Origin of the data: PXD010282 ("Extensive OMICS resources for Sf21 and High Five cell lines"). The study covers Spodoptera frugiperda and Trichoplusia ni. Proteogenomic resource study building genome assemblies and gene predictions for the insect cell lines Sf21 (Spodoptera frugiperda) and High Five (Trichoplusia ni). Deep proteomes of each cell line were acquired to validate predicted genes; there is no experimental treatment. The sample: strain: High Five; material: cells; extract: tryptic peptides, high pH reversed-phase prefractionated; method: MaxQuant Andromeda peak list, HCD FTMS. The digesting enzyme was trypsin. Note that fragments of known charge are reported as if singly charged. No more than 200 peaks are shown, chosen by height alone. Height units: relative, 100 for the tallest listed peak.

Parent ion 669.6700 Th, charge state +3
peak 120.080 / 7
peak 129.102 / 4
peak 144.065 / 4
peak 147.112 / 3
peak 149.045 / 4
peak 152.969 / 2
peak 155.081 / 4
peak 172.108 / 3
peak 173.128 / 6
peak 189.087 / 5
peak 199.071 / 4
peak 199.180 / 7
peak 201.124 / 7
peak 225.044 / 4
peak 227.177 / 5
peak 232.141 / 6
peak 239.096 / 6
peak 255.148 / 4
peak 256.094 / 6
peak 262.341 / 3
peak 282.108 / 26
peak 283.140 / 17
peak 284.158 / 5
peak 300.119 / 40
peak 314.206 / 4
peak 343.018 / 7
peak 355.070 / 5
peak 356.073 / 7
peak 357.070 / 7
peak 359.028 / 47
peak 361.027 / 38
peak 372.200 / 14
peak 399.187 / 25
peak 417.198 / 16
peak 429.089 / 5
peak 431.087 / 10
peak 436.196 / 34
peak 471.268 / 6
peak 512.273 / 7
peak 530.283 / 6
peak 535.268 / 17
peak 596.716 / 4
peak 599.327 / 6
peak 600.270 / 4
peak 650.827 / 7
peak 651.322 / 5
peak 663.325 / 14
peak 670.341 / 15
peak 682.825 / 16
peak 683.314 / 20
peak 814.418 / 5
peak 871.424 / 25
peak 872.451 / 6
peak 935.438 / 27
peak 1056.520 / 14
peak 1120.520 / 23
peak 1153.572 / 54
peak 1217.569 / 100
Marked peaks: 1217.569 y12; 1153.572 y12-64; 300.119 b3-18; 436.196 y4; 935.438 y9; 399.187 b4-18; 1120.520 y11; 535.268 y5; 283.140 int. PGQ; 417.198 b4; 682.825 y13^2; 372.200 y4-64; 663.325 y6; 1056.520 y11-64; 199.180 int. LL-28; 650.827 y13-64^2; 201.124 int. TV; 120.080 immonium F; 512.273 b5-18; 173.128 int. TV-28; 599.327 y6-64; 471.268 y5-64; 232.141 y2; 530.283 b5; 814.418 y8-64; 227.177 int. LL; 189.087 a2; 199.071 b2-18; 314.206 int. TVL; 155.081 int. PG
ID: DTTVLLFPGQGSQQVGM(ox)GR (0.99)
PTMs: oxidation on M17 | Elemental formula: C85H139N25O29S | Calculated mass: 2005.9891 Da | Precursor mass error: -0.5 ppm | Share of listed intensity explained: 64% | Bond coverage: 10 of 18 | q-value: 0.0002 | Protein match: Probable malonyl-CoA-acyl carrier protein transacylase, mitochondrial (LOC113500975, A0A7E5WAP3) | Stretches of unproven order: D1-V4, G9-Q10, G11-Q13, G16-M17, G18-R19